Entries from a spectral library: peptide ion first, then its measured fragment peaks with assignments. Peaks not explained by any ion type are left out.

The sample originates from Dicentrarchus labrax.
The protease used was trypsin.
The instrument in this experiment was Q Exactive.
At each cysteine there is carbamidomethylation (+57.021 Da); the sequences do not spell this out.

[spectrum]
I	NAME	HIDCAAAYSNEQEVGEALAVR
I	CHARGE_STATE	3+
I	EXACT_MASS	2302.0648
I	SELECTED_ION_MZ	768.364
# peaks
715.409 [100] <y7>
739.318 [60] <b7>
814.477 [57] <y8>
943.520 [39] <y9>
668.281 [32] <b6>
902.382 [32] <b8>
529.345 [26] <y5>
1071.578 [23] <y10>
175.119 [22] <y1>
201.123 [18] <internal-ID-CO>
345.224 [17] <y3>
258.108 [16] <internal-EQ>
458.308 [15] <y4>
658.388 [14] <y6>
597.245 [12] <b5>
251.150 [12] <b2>
223.155 [12] <a2>
240.098 [9] <internal-EQ-H2O>
989.412 [9] <b9>
1232.498 [9] <b11>
274.187 [8] <y2>
1054.553 [7] <y10-NH3>
244.092 [7] <internal-NE>
971.405 [7] <b9-H2O>
331.124 [7] <internal-SNE>
711.323 [7] <a7>
202.082 [7] <internal-SN>
1103.454 [6] <b10>
616.754 [6] <b11++>
925.512 [6] <y9-H2O>
874.386 [6] <a8>
1489.599 [5] <b13>
1401.702 [5] <y13>
366.176 [5] <b3>
1200.621 [5] <y11>
640.287 [5] <a6>
229.118 [5] <internal-ID>
187.071 [4] <internal-GE>
494.189 [4] <internal-YSNE>
334.645 [4] <b6++>
1314.665 [4] <y12>
226.082 [4] <internal-NE-H2O>
526.207 [4] <b4>
257.160 [4] <y2-NH3>
Posterior probability: 99%

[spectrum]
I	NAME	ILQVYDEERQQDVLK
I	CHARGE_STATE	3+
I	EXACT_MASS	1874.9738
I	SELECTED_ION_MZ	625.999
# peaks
199.181 [100] <a2>
147.113 [46] <y1>
129.102 [37] <y1-H2O>
136.076 [35] <Imm-Y>
227.175 [32] <b2>
260.197 [29] <y2>
816.901 [29] <y13-NH3++>
130.086 [29] <y1-NH3>
825.910 [22] <y13++ M+1>
200.139 [20] <internal-QV-CO>
242.150 [19] <internal-LQ>
761.382 [19] <y12++>
359.265 [18] <y3>
711.847 [17] <y11++>
825.415 [15] <y13++>
355.234 [14] <b3>
228.134 [11] <internal-QV>
816.403 [9] <y13-H2O++>
1422.686 [9] <y11>
886.512 [6] <y7>
572.801 [6] <y9++>
1144.604 [6] <y9>
279.098 [5] <internal-YD>
881.953 [5] <y14++>
990.470 [5] <b8>
Posterior probability: 99%

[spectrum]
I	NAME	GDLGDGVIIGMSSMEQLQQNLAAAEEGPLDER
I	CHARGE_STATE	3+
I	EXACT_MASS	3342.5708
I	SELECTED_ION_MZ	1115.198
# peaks
304.161 [100] <y2>
1157.542 [97] <y11>
1086.505 [90] <y10>
686.346 [89] <y6>
1015.468 [83] <y9>
944.430 [55] <y8>
815.388 [43] <y7>
727.361 [41] <b8>
614.278 [39] <b7>
629.325 [32] <y5>
596.266 [30] <b7-H2O>
1384.670 [27] <y13>
1270.627 [24] <y12>
1512.726 [24] <y14>
840.447 [23] <b9>
709.350 [21] <b8-H2O>
286.139 [15] <b3>
458.188 [15] <b5>
419.188 [11] <y3>
1641.791 [11] <y15 M+1>
699.364 [11] <a8>
1495.706 [11] <y14-NH3>
822.440 [10] <b9-H2O>
1640.795 [10] <y15>
343.160 [10] <b4>
329.145 [10] <internal-GDGV>
926.415 [10] <y8-H2O>
1028.505 [9] <b11>
586.283 [9] <a7>
497.199 [8] <b6-H2O>
797.377 [8] <y7-H2O>
1753.870 [6] <y16>
272.124 [6] <internal-DGV>
243.108 [6] <internal-QN>
356.193 [6] <internal-QNL>
242.149 [6] <internal-QL>
1623.769 [6] <y15-NH3>
370.208 [6] <internal-QLQ>
669.320 [6] <y6-NH3>
257.124 [6] <internal-QQ>
515.210 [5] <b6>
Posterior probability: 99%